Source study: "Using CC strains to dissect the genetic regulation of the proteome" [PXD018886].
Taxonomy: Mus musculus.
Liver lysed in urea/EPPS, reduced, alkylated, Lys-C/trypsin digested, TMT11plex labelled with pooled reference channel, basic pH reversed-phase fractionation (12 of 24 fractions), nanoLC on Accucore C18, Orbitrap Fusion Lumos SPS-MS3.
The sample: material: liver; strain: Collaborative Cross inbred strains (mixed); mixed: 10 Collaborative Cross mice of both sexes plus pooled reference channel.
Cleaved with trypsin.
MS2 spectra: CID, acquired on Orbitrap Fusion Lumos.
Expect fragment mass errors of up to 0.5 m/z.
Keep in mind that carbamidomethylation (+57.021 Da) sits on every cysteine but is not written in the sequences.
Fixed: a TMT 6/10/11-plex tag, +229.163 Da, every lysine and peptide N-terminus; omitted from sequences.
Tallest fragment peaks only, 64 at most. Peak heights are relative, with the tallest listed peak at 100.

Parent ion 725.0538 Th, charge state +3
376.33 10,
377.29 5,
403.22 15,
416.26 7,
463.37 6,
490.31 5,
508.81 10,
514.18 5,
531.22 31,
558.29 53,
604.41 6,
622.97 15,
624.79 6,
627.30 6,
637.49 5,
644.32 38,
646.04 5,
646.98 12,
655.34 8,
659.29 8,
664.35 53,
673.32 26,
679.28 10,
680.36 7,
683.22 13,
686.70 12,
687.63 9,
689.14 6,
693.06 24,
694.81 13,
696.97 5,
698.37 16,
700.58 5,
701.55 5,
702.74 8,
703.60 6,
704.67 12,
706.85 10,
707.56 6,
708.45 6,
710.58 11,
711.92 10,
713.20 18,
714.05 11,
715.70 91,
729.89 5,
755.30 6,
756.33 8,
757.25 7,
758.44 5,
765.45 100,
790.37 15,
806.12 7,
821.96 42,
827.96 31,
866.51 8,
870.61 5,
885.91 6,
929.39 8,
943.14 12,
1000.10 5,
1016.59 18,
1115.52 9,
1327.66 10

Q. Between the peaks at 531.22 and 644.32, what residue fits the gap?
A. A gap of 113.10 fits leucine or isoleucine (L/I), residue mass 113.08.

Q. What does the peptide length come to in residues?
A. The peptide is 18 residues long.

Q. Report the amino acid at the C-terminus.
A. Residue: arginine (R).

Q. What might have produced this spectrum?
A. FIADGGPEVETIALQNNR
Confidence in the match: high, 99%

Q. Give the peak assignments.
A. {"b13^2+": 765.45, "b9^2+": 558.29, "b11-H2O^2+": 664.35, "b14^2+": 821.96, "y5": 644.32, "y4": 531.22, "b11^2+": 673.32, "b8": 1016.59, "y6-NH3": 698.37, "b6": 790.37, "b10^2+": 622.97, "y3": 403.22, "b16^2+": 943.14, "b11-H2O": 1327.66, "y13-H2O^2+": 711.92, "b8^2+": 508.81, "b9": 1115.52, "b13-H2O^2+": 756.33, "y8": 929.39, "y5-NH3": 627.30, "b15^2+": 885.91, "b2": 490.31, "b12^2+": 729.89, "b17^2+": 1000.10, "y4-NH3": 514.18}